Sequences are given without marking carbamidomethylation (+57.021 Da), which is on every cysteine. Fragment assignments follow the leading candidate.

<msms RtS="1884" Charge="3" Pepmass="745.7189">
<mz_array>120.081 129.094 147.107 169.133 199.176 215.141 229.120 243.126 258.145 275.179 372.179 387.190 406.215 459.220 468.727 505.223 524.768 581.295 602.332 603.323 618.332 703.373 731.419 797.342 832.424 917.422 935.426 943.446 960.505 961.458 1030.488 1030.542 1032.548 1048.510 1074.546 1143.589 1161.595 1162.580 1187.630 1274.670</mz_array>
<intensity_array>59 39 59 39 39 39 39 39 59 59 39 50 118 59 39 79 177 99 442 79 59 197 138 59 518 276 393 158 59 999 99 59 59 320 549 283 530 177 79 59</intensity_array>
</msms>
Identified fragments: 120.081 [immonium F]; 258.145 [y2-NH3]; 406.215 [y3]; 459.220 [b8-H2O++]; 524.768 [b9++]; 581.295 [b10++]; 602.332 [y5]; 703.373 [y6]; 832.424 [y7]; 917.422 [b8-H2O]; 935.426 [b8]; 943.446 [y8-H2O]; 961.458 [y8]; 1030.488 [b9-H2O]; 1048.510 [b9]; 1074.546 [y9]; 1143.589 [b10-H2O]; 1161.595 [b10]; 1187.630 [y10]; 1274.670 [b11]
Rank 1: EMGLKFNDLLIEETPVMQK (prob. 90%)
Mods: none; Elemental formula: C99H163N23O31S2; Calculated mass: 2234.1327 Da; Mass error: +1.0 ppm; Bond coverage: 8 of 18

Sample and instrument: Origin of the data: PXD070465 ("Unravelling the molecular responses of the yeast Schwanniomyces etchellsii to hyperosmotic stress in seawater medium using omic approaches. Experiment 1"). Recorded for this sample: organism: Schwanniomyces etchellsii; strain: CECT 11406; material: yeast cells. The peptides come from proteins digested with trypsin. Which instrument? TripleTOF 6600+.